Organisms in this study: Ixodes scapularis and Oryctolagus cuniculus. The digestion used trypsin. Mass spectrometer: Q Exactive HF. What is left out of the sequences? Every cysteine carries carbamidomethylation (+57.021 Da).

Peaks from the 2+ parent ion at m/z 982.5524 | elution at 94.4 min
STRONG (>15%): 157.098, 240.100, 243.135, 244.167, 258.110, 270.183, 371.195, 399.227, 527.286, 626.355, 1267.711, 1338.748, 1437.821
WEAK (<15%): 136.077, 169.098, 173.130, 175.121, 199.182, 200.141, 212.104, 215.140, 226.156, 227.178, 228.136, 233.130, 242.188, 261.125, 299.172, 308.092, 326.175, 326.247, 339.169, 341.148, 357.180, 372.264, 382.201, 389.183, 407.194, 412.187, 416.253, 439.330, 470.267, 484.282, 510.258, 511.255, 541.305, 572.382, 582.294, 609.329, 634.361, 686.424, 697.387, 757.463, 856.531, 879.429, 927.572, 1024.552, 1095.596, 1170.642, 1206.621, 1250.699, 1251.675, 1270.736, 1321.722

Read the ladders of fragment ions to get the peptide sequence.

For precursor m/z 982.5524 and charge 2+: neutral mass 1963.090 Da.

From the C-terminus, the y series, with water plus one proton (19.018) as its origin:
y2 244.167: +225.149 = possibly K + P (order not shown)
y3 372.264: +128.097 = K
y5 572.382: +200.118 = possibly L/I + S, or T + V (order not shown)
y6 686.424: +114.042 = N
y7 757.463: +71.039 = A
y8 856.531: +99.068 = V
y9 927.572: +71.041 = A
y? 1267.711: +340.139 = an unassigned stretch
y? 1338.748: +71.037 = A
y? 1437.821: +99.073 = V
From the last y ion to the whole peptide (MH+): 526.28 = an unassigned stretch

Beginning at a proton (1.007), read the b ions from the N-terminus:
b? 157.098: +156.091 = possibly R, or G + V (order not shown)
b? 270.183: +113.085 = L/I
b? 399.227: +129.044 = E
b? 527.286: +128.059 = Q
b? 626.355: +99.069 = V
b? 697.387: +71.032 = A

That gives [156.091]LEQVA[340.139]AVAN[200.118]K[225.149]; these steps do not settle the rest. Any L could be I.

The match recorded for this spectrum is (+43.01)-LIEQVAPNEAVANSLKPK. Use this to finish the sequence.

156.091 Da is (+43.01)-L, whose residues add up to 156.090.
340.139 Da is PNE, whose residues add up to 340.138.
200.118 Da is SL, whose residues add up to 200.116.
225.149 Da is PK, whose residues add up to 225.148.
The whole peptide comes to 1963.074 Da, against 1963.090 measured.

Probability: 0.85
Ions assigned: b_1 157.098, internal AP 169.098, internal QV-CO 200.141, internal PN 212.104, internal IE-CO 215.140, y_2-H2O 226.156, internal QV 228.136, internal EQ-H2O 240.100, a_2 242.188, internal IE 243.135, y_2 244.167, internal EQ 258.110, b_2 270.183, internal QVA 299.172, internal EQV-H2O 339.169, internal PNE 341.148, internal EQV 357.180, internal IEQ 371.195, y_3 372.264, b_3 399.227, internal APNE 412.187, internal IEQV 470.267, b_4-NH3 510.258, internal PNEAV 511.255, b_4 527.286, y_5 572.382, internal PNEAVA 582.294, b_5-NH3 609.329, b_5 626.355, y_12++ 634.361, y_6 686.424, b_6 697.387, y_7 757.463, y_8 856.531, y_9 927.572, y_12 1267.711, y_13-NH3 1321.722, y_13 1338.748, y_14 1437.821